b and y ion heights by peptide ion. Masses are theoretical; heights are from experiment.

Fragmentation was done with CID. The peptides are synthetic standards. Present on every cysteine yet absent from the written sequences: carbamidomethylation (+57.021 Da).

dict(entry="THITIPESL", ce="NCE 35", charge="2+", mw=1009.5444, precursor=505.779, peakList=[(445.23,100,"y4"),(566.33,77,"b5"),(440.23,29,"b8++"),(792.43,20,"b7"),(219.13,10,"y2"),(879.46,9,"b8"),(227.13,2,"b4++"),(453.25,2,"b4"),(558.31,2,"y5"),(352.20,2,"b3"),(663.38,1,"b6"),(396.72,1,"b7++"),(348.18,1,"y3"),(659.36,1,"y6"),(239.11,1,"b2"),(332.19,1,"b6++"),(772.45,1,"y7"),(455.26,1,"y8++"),(909.50,1,"y8")])

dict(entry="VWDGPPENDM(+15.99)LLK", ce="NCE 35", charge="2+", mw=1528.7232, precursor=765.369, peakList=[(1244.58,100,"y11"),(1129.56,91,"y10"),(1072.53,89,"y9"),(536.77,57,"y9++"),(715.83,35,"y12++"),(622.79,28,"y11++"),(401.18,27,"b3"),(458.20,26,"b4"),(975.48,25,"y8"),(286.15,25,"b2"),(1383.62,18,"b12"),(749.39,14,"y6"),(520.32,11,"y4"),(1010.42,8,"b9"),(635.34,8,"y5"),(565.28,7,"y10++"),(1270.54,7,"b11"),(555.26,6,"b5"),(781.35,5,"b7"),(878.43,4,"y7"),(895.39,4,"b8"),(373.28,3,"y3"),(260.20,3,"y2"),(488.24,2,"y8++"),(652.31,2,"b6"),(1157.46,2,"b10"),(375.20,1,"y6++"),(1430.66,1,"y12")])

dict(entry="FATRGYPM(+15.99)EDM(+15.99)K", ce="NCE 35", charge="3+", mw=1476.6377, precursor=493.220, peakList=[(630.27,100,"y10++"),(391.66,64,"y6++"),(696.35,43,"b6"),(665.79,33,"y11++"),(666.27,33,"b11++"),(294.15,20,"y2"),(782.31,17,"y6"),(470.72,14,"b8++"),(592.76,12,"b10++"),(538.22,10,"y4"),(219.11,7,"b2"),(348.68,6,"b6++"),(685.25,6,"y5"),(397.20,6,"b7++"),(409.18,4,"y3"),(476.26,3,"b4"),(579.75,2,"y9++"),(535.24,2,"b9++"),(238.63,2,"b4++"),(533.28,1,"b5"),(793.40,1,"b7"),(147.11,1,"y1"),(1002.39,1,"y8"),(320.16,1,"b3"),(501.70,1,"y8++"),(269.61,1,"y4++"),(940.43,1,"b8"),(343.13,1,"y5++"),(205.09,1,"y3++"),(267.15,1,"b5++"),(945.37,1,"y7"),(1184.50,1,"b10")])

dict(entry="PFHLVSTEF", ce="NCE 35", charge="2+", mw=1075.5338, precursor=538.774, peakList=[(456.23,100,"b8++"),(594.34,78,"b5"),(911.46,49,"b8"),(483.21,34,"y4"),(495.27,19,"b4"),(166.09,18,"y1"),(681.37,17,"b6"),(782.42,12,"b7"),(295.13,10,"y2"),(382.19,9,"b3"),(582.28,8,"y5"),(396.18,7,"y3"),(695.36,3,"y6"),(341.19,2,"b6++"),(391.71,2,"b7++"),(832.42,1,"y7"),(297.67,1,"b5++"),(245.13,1,"b2"),(979.49,1,"y8"),(248.14,1,"b4++")])

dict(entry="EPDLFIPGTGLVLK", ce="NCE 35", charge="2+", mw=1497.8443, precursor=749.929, peakList=[(784.49,100,"y8"),(897.58,28,"y9"),(1044.65,14,"y10"),(715.37,10,"b6"),(602.28,3,"b5"),(687.44,2,"y7"),(529.37,2,"y5"),(455.21,1,"b4"),(260.20,1,"y2"),(1157.73,1,"y11"),(1272.76,1,"y12"),(359.27,1,"y3"),(685.41,1,"y13++"),(1239.66,1,"b12"),(812.42,1,"b7"),(1352.75,1,"b13"),(630.42,1,"y6"),(1140.59,1,"b11"),(970.49,1,"b9"),(472.35,1,"y4"),(1027.51,1,"b10"),(869.44,1,"b8"),(392.75,1,"y8++"),(579.37,1,"y11++"),(342.13,1,"b3"),(449.29,1,"y9++"),(227.10,1,"b2")])

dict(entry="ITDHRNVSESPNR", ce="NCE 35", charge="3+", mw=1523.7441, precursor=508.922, peakList=[(706.34,100,"y12++"),(655.81,92,"y11++"),(598.30,65,"y10++"),(418.72,42,"b7++"),(689.32,41,"y6"),(473.25,29,"y4"),(602.29,21,"y5"),(462.24,18,"b8++"),(529.77,16,"y9++"),(570.28,15,"b10++"),(386.21,15,"y3"),(369.19,12,"b6++"),(526.76,11,"b9++"),(215.14,9,"b2"),(675.82,7,"b12++"),(312.17,7,"b5++"),(788.39,3,"y7"),(467.22,3,"b4"),(330.17,3,"b3"),(836.44,2,"b7"),(175.12,2,"y1"),(623.33,2,"b5"),(193.61,2,"y3++"),(737.37,2,"b6"),(902.43,1,"y8"),(1052.51,1,"b9"),(237.13,1,"y4++"),(289.16,1,"y2"),(345.16,1,"y6++"),(394.70,1,"y7++"),(451.72,1,"y8++"),(923.47,1,"b8"),(301.65,1,"y5++"),(1139.54,1,"b10")])

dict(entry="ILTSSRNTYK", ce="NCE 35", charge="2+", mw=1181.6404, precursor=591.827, peakList=[(956.48,100,"y8"),(478.74,90,"y8++"),(1036.54,53,"b9"),(535.29,52,"y9++"),(855.43,34,"y7"),(873.48,29,"b8"),(227.18,21,"b2"),(310.18,14,"y2"),(768.40,13,"y6"),(428.22,9,"y7++"),(1069.56,7,"y9"),(328.22,7,"b3"),(772.43,6,"b7"),(525.27,5,"y4"),(658.39,5,"b6"),(681.37,5,"y5"),(411.22,4,"y3"),(437.24,3,"b8++"),(518.77,2,"b9++"),(415.26,2,"b4"),(384.70,2,"y6++"),(341.19,1,"y5++")])

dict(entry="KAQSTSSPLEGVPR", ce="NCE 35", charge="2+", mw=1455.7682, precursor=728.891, peakList=[(767.44,100,"y7"),(941.51,92,"y9"),(1129.58,89,"y11"),(428.26,79,"y4"),(854.47,74,"y8"),(670.39,56,"y6"),(1185.61,54,"b12"),(1328.68,53,"y13"),(1042.55,52,"y10"),(272.17,45,"y2"),(1029.52,41,"b10"),(690.34,34,"b7"),(557.30,27,"y5"),(1257.64,23,"y12"),(629.33,18,"y12++"),(516.28,15,"b5"),(603.31,15,"b6"),(565.30,14,"y11++"),(515.26,12,"b10++"),(415.23,11,"b4"),(384.22,10,"y7++"),(371.24,10,"y3"),(328.20,9,"b3"),(1282.66,9,"b13"),(1086.54,8,"b11"),(471.26,7,"y9++"),(900.48,6,"b9"),(394.20,4,"b8++"),(593.31,4,"b12++"),(787.39,3,"b8")])

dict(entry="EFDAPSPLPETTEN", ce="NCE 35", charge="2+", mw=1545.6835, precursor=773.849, peakList=[(690.29,100,"y6"),(857.40,80,"b8"),(900.43,25,"y8"),(1084.52,23,"y10"),(647.27,13,"b6"),(1414.64,10,"b13"),(1083.50,7,"b10"),(463.18,6,"b4"),(464.20,5,"y4"),(1155.55,5,"y11"),(1285.59,4,"b12"),(1184.55,3,"b11"),(392.15,3,"b3"),(987.46,2,"y9"),(593.24,2,"y5"),(744.32,2,"b7"),(560.24,2,"b5"),(363.15,1,"y3"),(803.38,1,"y7"),(954.46,1,"b9"),(262.10,1,"y2"),(277.12,1,"b2"),(1270.58,1,"y12")])